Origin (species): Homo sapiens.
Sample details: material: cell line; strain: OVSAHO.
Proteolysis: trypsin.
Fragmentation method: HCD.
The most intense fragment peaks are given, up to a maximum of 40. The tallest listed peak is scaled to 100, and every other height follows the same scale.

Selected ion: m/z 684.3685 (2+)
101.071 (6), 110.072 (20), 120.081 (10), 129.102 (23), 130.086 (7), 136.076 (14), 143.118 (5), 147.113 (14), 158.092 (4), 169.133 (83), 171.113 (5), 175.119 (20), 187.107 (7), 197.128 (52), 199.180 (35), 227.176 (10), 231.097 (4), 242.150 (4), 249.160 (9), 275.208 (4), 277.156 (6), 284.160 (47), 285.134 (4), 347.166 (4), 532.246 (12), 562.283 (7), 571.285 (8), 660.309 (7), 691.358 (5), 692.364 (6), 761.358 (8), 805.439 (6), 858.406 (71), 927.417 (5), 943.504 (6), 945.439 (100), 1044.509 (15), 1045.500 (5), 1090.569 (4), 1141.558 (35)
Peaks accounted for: [(101.071, "immonium Q"), (158.092, "y1-NH3"), (169.133, "int. PV-CO"), (175.119, "y1"), (187.107, "int. VS"), (197.128, "int. PV"), (199.180, "a2"), (227.176, "b2"), (284.160, "int. PVS"), (347.166, "y3"), (532.246, "y5"), (562.283, "y11-H2O^2"), (571.285, "y11^2"), (660.309, "y6"), (761.358, "y7"), (858.406, "y8"), (927.417, "y9-H2O"), (945.439, "y9"), (1044.509, "y10"), (1141.558, "y11")]
Top hit: LIPVSPTQGQGDR
Match probability: 99%
Modified residues: none
Chemical formula: C58H98N18O20
Matched intensity: 77%
Bond coverage: 9 of 12
From protein: Ubiquinol-cytochrome c reductase complex assembly factor 1 (UQCC1, Q9NVA1)
Position in protein: 24-36
Organism: Homo sapiens
Measured neutral mass: 1366.722 Da